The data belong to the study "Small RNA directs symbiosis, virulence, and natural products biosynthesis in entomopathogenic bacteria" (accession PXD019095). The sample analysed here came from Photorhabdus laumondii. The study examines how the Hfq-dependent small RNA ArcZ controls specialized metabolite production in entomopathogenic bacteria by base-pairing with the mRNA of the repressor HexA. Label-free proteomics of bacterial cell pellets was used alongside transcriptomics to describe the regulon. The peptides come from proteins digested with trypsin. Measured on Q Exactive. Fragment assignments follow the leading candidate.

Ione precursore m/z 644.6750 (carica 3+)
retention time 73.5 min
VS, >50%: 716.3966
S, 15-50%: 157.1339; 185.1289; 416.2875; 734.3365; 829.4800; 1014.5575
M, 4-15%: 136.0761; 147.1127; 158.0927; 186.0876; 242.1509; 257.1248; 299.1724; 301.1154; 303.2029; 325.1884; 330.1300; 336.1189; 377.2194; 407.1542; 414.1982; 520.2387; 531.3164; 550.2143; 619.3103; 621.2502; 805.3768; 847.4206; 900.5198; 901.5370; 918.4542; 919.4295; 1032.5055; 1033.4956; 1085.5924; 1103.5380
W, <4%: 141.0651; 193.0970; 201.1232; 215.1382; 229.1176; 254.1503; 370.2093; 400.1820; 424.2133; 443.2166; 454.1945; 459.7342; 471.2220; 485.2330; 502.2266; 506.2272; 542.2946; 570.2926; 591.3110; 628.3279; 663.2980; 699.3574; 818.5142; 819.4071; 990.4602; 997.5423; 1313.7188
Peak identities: immonium Y 136.0761, y1 147.1127, a2 157.1339, AN-CO internal 158.0927, b2 185.1289, AN internal 186.0876, DI-CO internal 201.1232, DI internal 229.1176, b3 242.1509, ANA internal 257.1248, IAN internal 299.1724, AND internal 301.1154, y3 303.2029, DVD internal 330.1300, GYD internal 336.1189, IANA internal 370.2093, NDLG internal 400.1820, AGYD internal 407.1542, DIAN internal 414.1982, y4 416.2875, DVDI internal 443.2166, b5-H2O 502.2266, b5 520.2387, y5 531.3164, a6 591.3110, b6 619.3103, y6-NH3 628.3279, y7 716.3966, b7 734.3365, y8 829.4800, b8 847.4206, y9 900.5198, y9 isotope 901.5370, b9 918.4542, y10-NH3 997.5423, y10 1014.5575, b10 1032.5055, b10 isotope 1033.4956, y11 1085.5924, b11 1103.5380, y13 1313.7188
Possible identities:
  LAGYDVDIANAIANDLGVK, 99%
Elemental formula: C85H138N22O29; Calculated monoisotopic mass: 1931.0000 Da; Precursor mass error: +1.6 ppm; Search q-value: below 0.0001; Protein: Transporter substrate-binding domain-containing protein (GPY51_18500, A0A6L9JT05); Taxon: Photorhabdus laumondii